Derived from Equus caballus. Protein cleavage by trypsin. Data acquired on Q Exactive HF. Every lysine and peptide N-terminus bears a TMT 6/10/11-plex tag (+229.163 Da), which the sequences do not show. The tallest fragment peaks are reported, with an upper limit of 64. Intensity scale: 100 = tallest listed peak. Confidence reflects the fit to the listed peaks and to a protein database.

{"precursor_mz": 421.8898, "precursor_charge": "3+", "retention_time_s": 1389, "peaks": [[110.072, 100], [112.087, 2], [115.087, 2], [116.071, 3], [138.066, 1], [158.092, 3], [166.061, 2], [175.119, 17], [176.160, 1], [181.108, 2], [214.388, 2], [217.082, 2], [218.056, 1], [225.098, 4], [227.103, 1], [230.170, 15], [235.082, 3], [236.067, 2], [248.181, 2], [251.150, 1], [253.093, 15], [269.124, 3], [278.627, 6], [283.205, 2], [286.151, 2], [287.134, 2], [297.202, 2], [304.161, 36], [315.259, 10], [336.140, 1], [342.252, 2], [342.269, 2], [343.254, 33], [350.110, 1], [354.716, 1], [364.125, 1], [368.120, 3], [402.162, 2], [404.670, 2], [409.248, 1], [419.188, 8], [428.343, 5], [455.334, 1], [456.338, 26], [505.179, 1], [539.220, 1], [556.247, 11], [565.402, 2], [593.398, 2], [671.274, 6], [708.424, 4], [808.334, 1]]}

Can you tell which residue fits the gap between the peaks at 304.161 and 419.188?
Taking the difference yields 115.027, in agreement with aspartate (D), residue mass 115.027.

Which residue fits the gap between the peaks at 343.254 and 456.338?
The gap amounts to 113.084; the matching residue is leucine or isoleucine (L/I) at residue mass 113.084.

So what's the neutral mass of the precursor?
By the relation M = (m/z − 1.00728) × 3, M is 1262.648 Da.

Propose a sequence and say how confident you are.
LLHDHDER
Reliability: 0.99
Not ruled out: -

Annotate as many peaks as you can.
* 175.119 = y(1)
* 304.161 = y(2)
* 419.188 = y(3)
* 556.247 = y(4)
* 278.627 = y(4)++
* 671.274 = y(5)
* 336.140 = y(5)++
* 808.334 = y(6)
* 404.670 = y(6)++
* 343.254 = b(1)
* 456.338 = b(2)
* 593.398 = b(3)
* 297.202 = b(3)++
* 708.424 = b(4)
* 354.716 = b(4)++
* 158.092 = y(1)-NH3
* 286.151 = y(2)-H2O
* 287.134 = y(2)-NH3
* 402.162 = y(3)-NH3
* 539.220 = y(4)-NH3
* 315.259 = a(1)
* 428.343 = a(2)
* 565.402 = a(3)
* 225.098 = internal HD-CO
* 251.150 = internal LH
* 253.093 = internal HD
* 368.120 = internal DHD
* 505.179 = internal HDHD
* 110.072 = imm. H
* 112.087 = imm. R-NH3
* 230.170 = tag ion

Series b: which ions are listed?
b1, b2, b3 and b4.